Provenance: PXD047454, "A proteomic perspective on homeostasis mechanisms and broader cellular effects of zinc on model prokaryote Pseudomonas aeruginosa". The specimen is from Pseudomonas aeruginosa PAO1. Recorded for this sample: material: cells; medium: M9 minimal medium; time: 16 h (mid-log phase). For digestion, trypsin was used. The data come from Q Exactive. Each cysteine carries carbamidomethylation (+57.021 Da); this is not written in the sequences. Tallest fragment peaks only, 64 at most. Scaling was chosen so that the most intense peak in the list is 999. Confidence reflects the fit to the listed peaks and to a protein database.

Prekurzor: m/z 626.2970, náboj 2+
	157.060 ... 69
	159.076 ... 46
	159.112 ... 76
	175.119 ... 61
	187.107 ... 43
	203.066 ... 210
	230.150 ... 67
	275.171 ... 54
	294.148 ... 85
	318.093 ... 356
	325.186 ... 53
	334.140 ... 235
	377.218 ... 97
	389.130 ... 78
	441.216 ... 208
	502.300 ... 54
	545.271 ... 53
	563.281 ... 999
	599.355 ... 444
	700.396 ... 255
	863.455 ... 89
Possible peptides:
1. SDDAYTPGGLAGK	0.99
Chemical formula: C53H82N14O21 | Calculated monoisotopic mass: 1250.5779 Da | Matched intensity: 45% | From protein: UPF0313 protein PA4928 (PA4928, Q9HUN6) | Precursor neutral mass: 1250.579 Da
Fragment annotation:
	157.060 ... 69 [unknown]
	159.076 ... 46 [unknown]
	159.112 ... 76 [unknown]
	175.119 ... 61 [unknown]
	187.107 ... 43 [y2-NH3]
	203.066 ... 210 [b2]
	230.150 ... 67 [unknown]
	275.171 ... 54 [y3]
	294.148 ... 85 [unknown]
	318.093 ... 356 [b3]
	325.186 ... 53 [int PGGL]
	334.140 ... 235 [unknown]
	377.218 ... 97 [unknown]
	389.130 ... 78 [b4]
	441.216 ... 208 [unknown]
	502.300 ... 54 [y6]
	545.271 ... 53 [unknown]
	563.281 ... 999 [unknown]
	599.355 ... 444 [y7]
	700.396 ... 255 [y8]
	863.455 ... 89 [y9]